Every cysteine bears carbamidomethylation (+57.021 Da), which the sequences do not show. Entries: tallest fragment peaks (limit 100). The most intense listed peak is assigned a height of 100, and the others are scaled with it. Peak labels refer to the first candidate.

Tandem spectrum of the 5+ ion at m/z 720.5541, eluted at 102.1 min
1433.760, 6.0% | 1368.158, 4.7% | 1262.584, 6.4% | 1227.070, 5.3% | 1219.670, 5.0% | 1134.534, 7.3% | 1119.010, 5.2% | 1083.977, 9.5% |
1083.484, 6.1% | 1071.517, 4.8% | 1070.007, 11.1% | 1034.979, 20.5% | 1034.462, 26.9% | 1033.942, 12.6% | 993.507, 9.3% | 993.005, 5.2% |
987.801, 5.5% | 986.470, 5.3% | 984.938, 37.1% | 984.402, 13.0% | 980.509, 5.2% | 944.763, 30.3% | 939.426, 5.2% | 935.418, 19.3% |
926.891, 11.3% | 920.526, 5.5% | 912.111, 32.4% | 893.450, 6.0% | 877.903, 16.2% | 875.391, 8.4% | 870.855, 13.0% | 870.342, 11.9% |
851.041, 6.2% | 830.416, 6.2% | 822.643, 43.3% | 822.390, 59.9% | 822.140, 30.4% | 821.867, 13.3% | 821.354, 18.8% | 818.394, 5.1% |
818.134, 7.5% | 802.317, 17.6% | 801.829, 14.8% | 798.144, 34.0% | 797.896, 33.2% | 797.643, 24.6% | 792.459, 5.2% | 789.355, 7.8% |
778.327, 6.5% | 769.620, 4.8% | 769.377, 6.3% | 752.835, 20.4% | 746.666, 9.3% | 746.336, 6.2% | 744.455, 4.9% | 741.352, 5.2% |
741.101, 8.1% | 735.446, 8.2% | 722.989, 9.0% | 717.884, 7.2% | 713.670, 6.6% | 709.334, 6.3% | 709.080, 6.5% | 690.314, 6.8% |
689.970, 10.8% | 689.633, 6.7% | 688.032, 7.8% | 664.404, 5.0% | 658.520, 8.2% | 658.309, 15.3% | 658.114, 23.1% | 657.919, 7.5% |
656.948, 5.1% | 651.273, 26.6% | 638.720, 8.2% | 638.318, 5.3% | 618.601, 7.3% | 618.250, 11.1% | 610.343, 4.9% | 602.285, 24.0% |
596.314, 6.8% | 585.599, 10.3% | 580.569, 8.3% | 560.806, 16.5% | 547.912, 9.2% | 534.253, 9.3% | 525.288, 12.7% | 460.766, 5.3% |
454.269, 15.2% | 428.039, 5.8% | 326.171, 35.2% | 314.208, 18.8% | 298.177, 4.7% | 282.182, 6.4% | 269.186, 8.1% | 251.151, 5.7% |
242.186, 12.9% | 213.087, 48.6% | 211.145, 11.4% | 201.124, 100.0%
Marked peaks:
  534.253 y4
  778.327 y6 +ED
  651.273 y10++
  801.829 y13++ +ADD
  870.342 y14++ +H
  580.569 y14+++
  926.891 y15++ +L
  618.250 y15+++
  984.402 y16++ +D
  1033.942 y17++ +V
  689.633 y17+++
  1083.484 y18++ +V
  1119.010 y19++ +A
  746.336 y19+++
  789.355 y20+++ +E
  851.041 y22+++ +GQ
  944.763 y25+++ +PLA
  201.124 b2 +SL
  314.208 b3 +I
  602.285 y10-H3PO4++
  752.835 y13-H3PO4++
  821.354 y14-H3PO4++
  877.903 y15-H3PO4++
  935.418 y16-H3PO4++
  984.938 y17-H3PO4++
  1034.462 y18-H3PO4++
  1070.007 y19-H3PO4++
  1134.534 y20-H3PO4++
  1227.070 y22-H3PO4++
  1262.584 y23-H3PO4++
  282.182 internal PLA
  326.171 internal IPD
  454.269 internal PDIK
  664.404 internal PDIKPL
  689.970 y17+++ M+1
  746.666 y19+++ M+1
  1083.977 y18++ M+1
Putative peptide: SLIPDIKPLAGQEAVVDLHADDSRIS[Phospho]EDETER
Certainty: 0.75
Also possible: SLIPDIKPLAGQEAVVDLHADDS[Phospho]RISEDETER (confidence 0.20)
Protein match: Apoptotic chromatin condensation inducer in the nucleus (ACIN1, Q9UKV3) | Organism: Homo sapiens

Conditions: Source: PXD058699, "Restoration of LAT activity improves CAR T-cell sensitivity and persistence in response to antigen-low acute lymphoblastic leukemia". In terms of species, the sample is from Homo sapiens. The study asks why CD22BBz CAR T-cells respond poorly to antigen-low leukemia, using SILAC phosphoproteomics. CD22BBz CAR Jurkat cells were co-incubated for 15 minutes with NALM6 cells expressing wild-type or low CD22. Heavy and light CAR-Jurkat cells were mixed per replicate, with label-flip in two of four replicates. Recorded for this sample: strain: Jurkat (CD22BBz CAR clone) co-incubated with NALM6; material: cells; time: 15 min co-incubation; extract: phosphopeptides (TiO2 and Fe-NTA enrichment); fraction: high pH fraction 11. For digestion, trypsin was used. The peptide ions were fragmented by HCD; the mass spectrometer was Q Exactive HF-X.